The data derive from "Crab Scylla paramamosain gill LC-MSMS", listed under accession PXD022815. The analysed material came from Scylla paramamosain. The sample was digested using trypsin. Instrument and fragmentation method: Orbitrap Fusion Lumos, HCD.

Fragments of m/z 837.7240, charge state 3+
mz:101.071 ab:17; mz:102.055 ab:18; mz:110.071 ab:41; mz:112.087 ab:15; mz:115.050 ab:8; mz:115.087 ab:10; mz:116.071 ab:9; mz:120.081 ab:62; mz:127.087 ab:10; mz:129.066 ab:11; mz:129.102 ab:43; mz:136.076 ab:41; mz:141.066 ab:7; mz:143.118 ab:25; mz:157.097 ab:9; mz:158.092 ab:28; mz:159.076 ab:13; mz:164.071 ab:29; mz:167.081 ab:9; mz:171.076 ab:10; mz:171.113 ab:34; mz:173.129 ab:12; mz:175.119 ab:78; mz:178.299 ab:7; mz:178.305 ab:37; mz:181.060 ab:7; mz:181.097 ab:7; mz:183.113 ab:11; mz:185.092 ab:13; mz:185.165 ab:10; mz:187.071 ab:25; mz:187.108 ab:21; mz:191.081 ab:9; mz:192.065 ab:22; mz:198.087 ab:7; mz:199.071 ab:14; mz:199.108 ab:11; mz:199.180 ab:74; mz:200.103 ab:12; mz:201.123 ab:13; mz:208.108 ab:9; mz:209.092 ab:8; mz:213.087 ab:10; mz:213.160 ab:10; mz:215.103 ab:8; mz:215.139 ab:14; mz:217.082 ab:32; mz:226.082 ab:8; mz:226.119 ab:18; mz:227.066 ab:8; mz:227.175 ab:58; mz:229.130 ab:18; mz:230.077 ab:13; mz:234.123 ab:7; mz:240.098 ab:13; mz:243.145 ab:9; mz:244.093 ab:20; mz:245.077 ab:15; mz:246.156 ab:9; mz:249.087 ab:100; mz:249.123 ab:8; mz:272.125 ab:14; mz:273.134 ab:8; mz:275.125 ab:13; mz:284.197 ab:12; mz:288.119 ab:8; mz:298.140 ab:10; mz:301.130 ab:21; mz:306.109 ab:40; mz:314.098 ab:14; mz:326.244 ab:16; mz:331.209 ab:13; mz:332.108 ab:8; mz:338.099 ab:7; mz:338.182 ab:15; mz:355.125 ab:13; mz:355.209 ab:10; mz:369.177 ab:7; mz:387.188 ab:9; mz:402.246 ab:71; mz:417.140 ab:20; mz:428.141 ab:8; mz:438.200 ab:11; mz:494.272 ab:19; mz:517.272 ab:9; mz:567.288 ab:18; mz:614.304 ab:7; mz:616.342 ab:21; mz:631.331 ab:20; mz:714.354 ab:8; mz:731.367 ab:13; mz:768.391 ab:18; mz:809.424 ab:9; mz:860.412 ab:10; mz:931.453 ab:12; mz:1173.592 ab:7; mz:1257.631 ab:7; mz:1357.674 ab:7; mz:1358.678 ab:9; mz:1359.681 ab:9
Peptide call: (fo)-YGGEFPTRPDNKNFEDVDGVAR
Certainty: possible, 40%
Other candidates: anything else, possible, 60%
Neutral mass: 2510.150 Da
Interpreted peaks: 102.055: immonium E, 112.087: immonium R-NH3, 120.081: immonium F, 136.076: immonium Y, 158.092: y1-NH3, 164.071: a1, 175.119: y1, 192.065: b1, 226.082: internal-GGE-H2O, 229.130: y2-NH3, 244.093: internal-GGE, 246.156: y2, 249.087: b2, 272.125: internal-VDG, 306.109: b3, 355.209: internal-PTR, 402.246: y4, 417.140: b4-H2O, 517.272: y5, 567.288: internal-PTRPD, 616.342: y6, 731.367: y7, 860.412: y8